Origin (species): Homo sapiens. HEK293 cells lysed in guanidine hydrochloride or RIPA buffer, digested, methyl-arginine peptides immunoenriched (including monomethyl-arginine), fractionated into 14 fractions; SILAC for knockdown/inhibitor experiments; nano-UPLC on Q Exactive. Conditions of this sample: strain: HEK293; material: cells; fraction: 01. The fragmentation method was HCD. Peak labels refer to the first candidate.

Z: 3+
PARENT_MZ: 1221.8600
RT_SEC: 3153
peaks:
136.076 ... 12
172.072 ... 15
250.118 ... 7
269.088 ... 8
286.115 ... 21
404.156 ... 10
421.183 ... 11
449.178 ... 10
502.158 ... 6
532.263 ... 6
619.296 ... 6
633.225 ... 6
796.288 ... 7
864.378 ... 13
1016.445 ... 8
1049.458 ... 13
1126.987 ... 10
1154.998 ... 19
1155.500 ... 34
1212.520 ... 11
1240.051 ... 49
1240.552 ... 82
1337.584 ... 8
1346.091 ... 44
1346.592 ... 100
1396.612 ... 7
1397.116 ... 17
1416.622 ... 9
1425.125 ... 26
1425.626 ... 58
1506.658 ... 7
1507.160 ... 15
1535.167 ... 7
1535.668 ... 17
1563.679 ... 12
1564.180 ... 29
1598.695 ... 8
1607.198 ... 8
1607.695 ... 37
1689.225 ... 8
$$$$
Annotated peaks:
* 286.115 = b3
* 172.072 = b2
* 864.378 = y9
* 1049.458 = y11
* 136.076 = imm Y
* 421.183 = a4
* 1212.520 = y12
* 449.178 = b4
* 269.088 = b3-NH3
* 796.288 = b8-NH3
* 619.296 = y6
* 633.225 = b7-NH3
* 532.263 = y5
Candidate: GNNYSGGYGTP(+15.99)DGLGGYGRGGGGSGGYYGQGGMSGGGWR
Assignment confidence: 0.55
Close rivals: -
Measured neutral mass: 3662.558 Da